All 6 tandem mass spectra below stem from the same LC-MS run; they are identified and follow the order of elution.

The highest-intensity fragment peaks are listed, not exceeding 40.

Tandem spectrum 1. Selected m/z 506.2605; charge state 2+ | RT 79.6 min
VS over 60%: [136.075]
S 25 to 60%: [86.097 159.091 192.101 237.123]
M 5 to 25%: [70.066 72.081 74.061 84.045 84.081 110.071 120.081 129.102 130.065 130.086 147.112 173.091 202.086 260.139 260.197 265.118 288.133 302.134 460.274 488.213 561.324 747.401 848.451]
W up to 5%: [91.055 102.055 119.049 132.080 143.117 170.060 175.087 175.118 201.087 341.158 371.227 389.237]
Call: YTWTAEIK 0.99
Monoisotopic mass: 1010.5073 Da; Order not fixed by the main ion series: none
Fragment matches:
136.08	Imm-Y
86.10	Imm-L/I
237.12	a2+
159.09	Imm-W
260.20	y2+
747.40	y6+
129.10	y1-H2O+
147.11	y1+
561.32	y5+
84.08	Imm-K-NH3
302.13	internal TAE
460.27	y4+
130.09	y1-NH3+
265.12	b2+
288.13	internal TW
260.14	internal TW-CO
488.21	internal WTAE
173.09	internal TA
74.06	Imm-T
84.05	Imm-E-H2O
848.45	y7+
371.23	y3-H2O+
102.06	Imm-E
201.09	internal AE
389.24	y3+

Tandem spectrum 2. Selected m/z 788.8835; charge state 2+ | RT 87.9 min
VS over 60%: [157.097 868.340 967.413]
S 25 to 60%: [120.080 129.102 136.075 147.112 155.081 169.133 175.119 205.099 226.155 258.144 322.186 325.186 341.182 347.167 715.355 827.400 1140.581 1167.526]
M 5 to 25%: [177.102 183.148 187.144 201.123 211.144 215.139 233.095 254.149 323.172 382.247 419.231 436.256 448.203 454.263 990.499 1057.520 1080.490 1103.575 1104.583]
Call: GVGPVSLVGGEYDGDR 0.90
Monoisotopic mass: 1575.7529 Da; Protein: Protein TIC110, chloroplastic (LOC100810630, I1MBI6); Protein positions: 386-401; Order not fixed by the main ion series: G1-V2, G3-V5, G9-D13, G14-D15
Fragment matches:
868.34	y8+
967.41	y9+
157.10	b2+
1167.53	y11+
129.10	a2+
347.17	y3+
341.18	internal GPVS
175.12	y1+
136.08	Imm-Y
254.15	internal VGP
1080.49	y10+

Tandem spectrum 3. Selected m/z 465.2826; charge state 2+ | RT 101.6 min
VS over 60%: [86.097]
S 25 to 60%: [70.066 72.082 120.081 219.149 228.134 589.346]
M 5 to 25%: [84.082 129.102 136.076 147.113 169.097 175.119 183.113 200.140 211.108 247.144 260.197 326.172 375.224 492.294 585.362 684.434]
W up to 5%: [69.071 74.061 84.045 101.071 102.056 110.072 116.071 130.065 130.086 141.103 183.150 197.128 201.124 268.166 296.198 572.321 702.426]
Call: LNIPAVFR 0.98
Monoisotopic mass: 928.5494 Da; Order not fixed by the main ion series: L1-N2, A5-F7
Fragment matches:
86.10	Imm-L/I
120.08	Imm-F
72.08	Imm-V
228.13	b2+
589.35	y5+
219.15	internal VF-CO
70.07	Imm-P
247.14	internal VF
175.12	y1+
211.11	b2-NH3+
169.10	internal PA
200.14	a2+
492.29	y4+
572.32	y5-NH3+
268.17	internal PAV
702.43	y6+
141.10	internal PA-CO

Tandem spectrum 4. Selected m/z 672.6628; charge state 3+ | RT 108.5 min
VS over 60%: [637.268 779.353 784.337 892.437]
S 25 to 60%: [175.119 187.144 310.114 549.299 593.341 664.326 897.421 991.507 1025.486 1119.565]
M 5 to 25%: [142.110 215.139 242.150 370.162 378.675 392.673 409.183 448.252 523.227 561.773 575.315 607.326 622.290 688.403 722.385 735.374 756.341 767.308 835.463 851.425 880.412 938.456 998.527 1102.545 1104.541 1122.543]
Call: DGHVNNFIQVLDDTSSVR 0.99
Monoisotopic mass: 2014.9708 Da; Order not fixed by the main ion series: D1-H3, S15-V17
Fragment matches:
779.35	y7+
784.34	b7+
892.44	y8+
637.27	b6+
549.30	y5+
664.33	y6+
1025.49	b9+
175.12	y1+
991.51	y9+
897.42	b8+
1119.57	y10+
310.11	b3+
409.18	b4+
1102.55	y10-NH3+
448.25	y4+
756.34	a7+
767.31	b7-NH3+
523.23	b5+
242.15	internal IQ
392.67	b7++

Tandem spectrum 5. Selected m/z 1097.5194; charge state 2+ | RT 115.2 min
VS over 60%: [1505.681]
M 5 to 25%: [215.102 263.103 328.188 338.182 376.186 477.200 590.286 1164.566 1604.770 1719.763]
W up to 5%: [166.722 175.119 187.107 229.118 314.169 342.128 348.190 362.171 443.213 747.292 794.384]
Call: FDIVDVPEDLQEQAQEYR 0.99
Monoisotopic mass: 2193.0226 Da; Protein: Elongation factor G-2, chloroplastic (fusA2, I1K0K6); Protein positions: 278-295; Order not fixed by the main ion series: F1-D2, P7-D9, L10-E12, Q13-E16
Fragment matches:
1505.68	y12+
376.19	b3+
263.10	b2+
1719.76	y14+
590.29	b5+
1164.57	y9+
328.19	internal DIV
1604.77	y13+
215.10	internal VD
338.18	y2+
229.12	internal DI
314.17	internal VDV
348.19	a3+
794.38	y6+
443.21	internal DIVD
342.13	internal PED
187.11	internal VD-CO
175.12	y1+

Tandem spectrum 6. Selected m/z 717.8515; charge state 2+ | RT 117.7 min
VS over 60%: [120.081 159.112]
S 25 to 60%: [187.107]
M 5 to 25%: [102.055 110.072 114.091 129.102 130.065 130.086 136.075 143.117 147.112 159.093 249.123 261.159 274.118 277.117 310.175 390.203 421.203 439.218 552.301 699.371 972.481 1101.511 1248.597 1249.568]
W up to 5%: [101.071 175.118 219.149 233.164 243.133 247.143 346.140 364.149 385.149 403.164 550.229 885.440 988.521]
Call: SVFESWFIEYK 0.99
Monoisotopic mass: 1433.6867 Da; Protein: Purple acid phosphatase (Pap3, Q6YGT9); Protein positions: 369-379; Order not fixed by the main ion series: S1-V2, F3-E4
Fragment matches:
159.11	a2+
120.08	Imm-F
187.11	b2+
249.12	internal FE-CO
277.12	internal FE
310.18	y2+
129.10	y1-H2O+
972.48	y7+
136.08	Imm-Y
147.11	y1+
421.20	y3-H2O+
159.09	Imm-W
552.30	y4+
699.37	y5+
439.22	y3+
130.09	y1-NH3+
274.12	internal SW
1248.60	y9+
102.06	Imm-E
390.20	internal FIE
261.16	internal FI
885.44	y6+
364.15	internal FES
550.23	internal FESW
243.13	internal IE
219.15	internal VF-CO
346.14	internal FES-H2O
247.14	internal VF
233.16	internal FI-CO

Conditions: This sample is of Glycine max origin. Leaf protein extracted with a plant total protein kit after methanol/acetone washes, tryptic digestion, shotgun LC-MS/MS on Orbitrap, Mascot search against soybean RefSeq. Sample conditions: material: leaf; setting: growth chamber, vermiculite; time: 28 days after planting. Proteolytic enzyme: trypsin. The data come from Q Exactive HF.